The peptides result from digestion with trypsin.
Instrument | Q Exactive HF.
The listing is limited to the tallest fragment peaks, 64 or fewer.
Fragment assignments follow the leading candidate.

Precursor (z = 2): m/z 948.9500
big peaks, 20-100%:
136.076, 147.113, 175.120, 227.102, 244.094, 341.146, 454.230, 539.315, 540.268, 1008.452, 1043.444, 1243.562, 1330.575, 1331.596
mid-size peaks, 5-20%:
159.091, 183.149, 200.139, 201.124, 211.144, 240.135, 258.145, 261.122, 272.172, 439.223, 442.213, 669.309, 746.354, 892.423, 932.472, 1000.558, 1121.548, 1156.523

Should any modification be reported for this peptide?
The answer is no.

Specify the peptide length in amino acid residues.
It contains 16 residues.

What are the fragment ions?
y1 +K 147.113, y3 +YE 439.223, y4 +T 540.268, y5 +E 669.309, y8 +MDQ 1043.444, y9 +I 1156.523, y10 +S 1243.562, y11 +S 1330.575, y15²⁺ 892.423, b2 +IP 211.144, b4 +EN 454.230, y2-H2O 258.145, a2 183.149, int(IS) 201.124, int(PE) 227.102, int(EN) 244.094, int(PEN) 341.146, imm. Y 136.076

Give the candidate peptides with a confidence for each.
IPENISSIMDQETYEK
Confidence: almost certain, 99%

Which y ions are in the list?
y1, y3, y4, y5, y8, y9, y10, y11 and y15.

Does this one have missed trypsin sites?
There are none.

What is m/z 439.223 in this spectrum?
Ion y3 is the peak at m/z 439.223: the last 3 residues (YEK), charge 1+.